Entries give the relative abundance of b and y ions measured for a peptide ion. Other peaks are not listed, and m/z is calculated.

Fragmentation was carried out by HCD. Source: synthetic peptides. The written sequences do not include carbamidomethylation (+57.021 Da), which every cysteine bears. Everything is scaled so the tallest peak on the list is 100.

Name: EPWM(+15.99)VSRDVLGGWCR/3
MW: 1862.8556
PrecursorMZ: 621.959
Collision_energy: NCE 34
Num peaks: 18
175.119 15 y1
227.103 2 b2
261.118 2 y3^2+
289.629 1 y4^2+
335.150 7 y2
374.682 3 y6^2+
521.229 5 y3
559.780 8 y9^2+
578.250 17 y4
603.296 47 y10^2+
635.272 100 y5
643.814 2 b11^2+
652.830 45 y11^2+
726.348 20 y12^2+
748.356 45 y6
819.387 15 y13^2+
847.424 8 y7
962.451 5 y8

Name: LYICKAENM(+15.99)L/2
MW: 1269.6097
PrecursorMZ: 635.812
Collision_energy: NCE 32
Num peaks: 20
132.102 3 y1
277.155 100 b2
279.137 14 y2
390.239 6 b3
393.180 9 y3
441.196 2 y7^2+
496.747 2 b8^2+
497.738 3 y8^2+
550.269 2 b4
570.265 3 b9^2+
593.260 7 y5
678.364 2 b5
721.355 22 y6
749.401 6 b6
878.444 8 b7
881.386 58 y7
992.487 9 b8
994.470 50 y8
1139.522 1 b9
1157.533 9 y9

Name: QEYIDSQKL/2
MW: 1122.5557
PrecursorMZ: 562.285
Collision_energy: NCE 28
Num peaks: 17
132.102 6 y1
258.108 24 b2
260.197 34 y2
352.203 3 y6^2+
388.255 6 y3
421.172 12 b3
433.735 7 y7^2+
475.287 34 y4
496.738 13 b8^2+
534.256 3 b4
590.314 100 y5
649.283 3 b5
703.398 38 y6
736.315 3 b6
864.373 2 b7
866.462 47 y7
995.504 7 y8